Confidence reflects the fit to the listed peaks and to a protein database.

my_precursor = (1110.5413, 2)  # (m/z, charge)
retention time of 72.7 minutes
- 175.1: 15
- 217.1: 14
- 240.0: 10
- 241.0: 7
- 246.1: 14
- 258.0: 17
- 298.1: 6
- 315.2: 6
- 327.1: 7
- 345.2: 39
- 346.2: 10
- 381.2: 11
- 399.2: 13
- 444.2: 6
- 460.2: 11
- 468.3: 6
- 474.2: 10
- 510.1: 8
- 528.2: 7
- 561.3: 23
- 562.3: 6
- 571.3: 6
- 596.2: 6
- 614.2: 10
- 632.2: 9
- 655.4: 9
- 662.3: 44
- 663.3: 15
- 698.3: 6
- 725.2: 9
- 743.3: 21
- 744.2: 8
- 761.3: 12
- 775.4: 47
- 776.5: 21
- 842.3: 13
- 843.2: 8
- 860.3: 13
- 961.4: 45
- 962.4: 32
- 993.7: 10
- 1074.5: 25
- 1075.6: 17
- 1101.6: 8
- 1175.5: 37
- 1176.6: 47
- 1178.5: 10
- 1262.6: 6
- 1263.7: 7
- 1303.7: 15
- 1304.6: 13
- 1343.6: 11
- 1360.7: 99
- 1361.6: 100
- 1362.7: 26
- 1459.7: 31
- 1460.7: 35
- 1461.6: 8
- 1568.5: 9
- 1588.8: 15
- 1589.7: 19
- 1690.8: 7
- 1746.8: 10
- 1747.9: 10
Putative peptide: SEQEGTEVGQTLWLTTDVAR
Reliability: 0.99
Modified residues: none | Calculated monoisotopic mass: 2219.0706 Da | Share of listed intensity explained: 74% | Bonds covered: 16 of 19 | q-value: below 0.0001 | Precursor neutral mass: 2219.068 Da
Ion assignments: {"175.1": "y1", "246.1": "y2", "345.2": "y3", "460.2": "y4", "561.3": "y5", "662.3": "y6", "775.4": "y7", "961.4": "y8", "1074.5": "y9", "1175.5": "y10", "1303.7": "y11", "1360.7": "y12", "1459.7": "y13", "1588.8": "y14", "1746.8": "y16", "217.1": "b2", "474.2": "b4", "632.2": "b6", "761.3": "b7", "860.3": "b8", "1343.6": "y12-NH3", "993.7": "y18-H2O²⁺", "614.2": "b6-H2O", "743.3": "b7-H2O", "842.3": "b8-H2O", "1101.6": "prec-H2O²⁺", "562.3": "y5+i", "663.3": "y6+i", "776.5": "y7+i", "962.4": "y8+i", "1075.6": "y9+i", "1304.6": "y11+i", "1361.6": "y12+i", "1460.7": "y13+i", "1747.9": "y16+i"}

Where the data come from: Proteins were cut into peptides with trypsin. Peptides were fragmented with HCD and the spectra were recorded on Orbitrap Fusion. Low-resolution MS/MS; allow 0.5 m/z on fragment masses.